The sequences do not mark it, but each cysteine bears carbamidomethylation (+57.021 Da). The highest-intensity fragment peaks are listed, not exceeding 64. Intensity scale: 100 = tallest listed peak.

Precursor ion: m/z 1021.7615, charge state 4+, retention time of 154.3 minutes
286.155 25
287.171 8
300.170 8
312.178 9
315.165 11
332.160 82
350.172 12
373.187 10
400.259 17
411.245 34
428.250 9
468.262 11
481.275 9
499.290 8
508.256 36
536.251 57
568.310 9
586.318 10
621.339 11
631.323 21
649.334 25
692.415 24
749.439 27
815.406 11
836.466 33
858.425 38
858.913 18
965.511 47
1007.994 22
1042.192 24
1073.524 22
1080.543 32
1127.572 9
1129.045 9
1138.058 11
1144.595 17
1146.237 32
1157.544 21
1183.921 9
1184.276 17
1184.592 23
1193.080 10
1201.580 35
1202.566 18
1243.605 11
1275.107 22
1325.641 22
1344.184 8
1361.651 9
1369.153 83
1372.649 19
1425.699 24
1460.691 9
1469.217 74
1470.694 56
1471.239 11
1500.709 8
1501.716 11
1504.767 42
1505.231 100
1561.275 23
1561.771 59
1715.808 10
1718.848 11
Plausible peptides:
- YSVWIGGSILASLSTFQQMWISKQEYDESGPAIVHR [99%]
Modifications: none
Molecular formula: C186H279N47O55S
Theoretical neutral mass: 4083.0200 Da
Precursor error: -0.8 ppm
Peak labels: 1369.153 y23^2 | 332.160 b3-H2O | 1469.217 y25^2 | 1561.771 y27^2 isotope | 536.251 b4 | 965.511 y9 | 858.425 y15^2 | 508.256 a4 | 1201.580 y20^2 | 411.245 y3 | 836.466 y8 | 1080.543 y10 | 749.439 y7 | 649.334 b5 | 286.155 VW internal | 692.415 y6 | 1425.699 y24^2 | 1561.275 y27^2 | 1007.994 y17^2 | 1073.524 y18^2 | 1325.641 y22^2 | 1275.107 y21^2 | 631.323 b5-H2O | 1372.649 y12 | 350.172 b3 | 621.339 a5 | 315.165 IGGS internal | 1501.716 y13 isotope | 1243.605 y11 | 1193.080 y20-NH3^2 | 373.187 SVW internal | 312.178 y2 | 1129.045 y19-NH3^2 | 1460.691 y25-NH3^2 | 1500.709 y13 | 300.170 WI internal

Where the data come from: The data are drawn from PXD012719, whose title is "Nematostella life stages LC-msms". The origin of the sample is Nematostella vectensis. The sample was digested using trypsin. The peptide ions were fragmented by HCD; the mass spectrometer was Q Exactive.